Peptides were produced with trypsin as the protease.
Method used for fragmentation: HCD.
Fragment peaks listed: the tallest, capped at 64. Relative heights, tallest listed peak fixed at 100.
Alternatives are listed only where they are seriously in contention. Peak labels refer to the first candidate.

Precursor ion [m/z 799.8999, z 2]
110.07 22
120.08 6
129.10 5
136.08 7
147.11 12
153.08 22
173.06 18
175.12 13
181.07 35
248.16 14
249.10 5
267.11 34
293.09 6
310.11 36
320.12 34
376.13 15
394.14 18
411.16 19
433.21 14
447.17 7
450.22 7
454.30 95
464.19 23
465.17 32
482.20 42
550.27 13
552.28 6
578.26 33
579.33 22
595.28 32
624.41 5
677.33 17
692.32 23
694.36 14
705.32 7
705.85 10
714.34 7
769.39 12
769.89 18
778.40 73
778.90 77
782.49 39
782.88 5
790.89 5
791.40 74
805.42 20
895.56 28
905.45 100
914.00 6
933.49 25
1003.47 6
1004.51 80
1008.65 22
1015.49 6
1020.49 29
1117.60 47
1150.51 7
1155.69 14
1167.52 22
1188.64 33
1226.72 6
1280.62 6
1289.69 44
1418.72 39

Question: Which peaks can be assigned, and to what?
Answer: 905.45 = b8, 1004.51 = y9, 791.40 = y7, 1117.60 = y10, 1289.69 = y12, 482.20 = b4, 1418.72 = y13, 310.11 = b2, 181.07 = b1, 1188.64 = y11, 595.28 = b5, 1020.49 = b9, 464.19 = b4-H2O, 110.07 = imm H, 579.33 = y5, 153.08 = a1, 411.16 = b3, 677.33 = y6-NH3, 694.36 = b6, 175.12 = y1, 120.08 = imm F, 1003.47 = b9-NH3, 790.89 = prec-H2O^2+

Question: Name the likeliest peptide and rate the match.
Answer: [Carbamyl]-HETALVNPDSFGIR (very strong)
Probably co-isolated: ASTNAM[Oxidation]LISAGLPPLK, 2+, precursor 800.44. Ions: 147.11 = y1, 454.30 = y4, 705.32 = b7, 895.56 = y9, 1008.65 = y10, 1226.72 = y12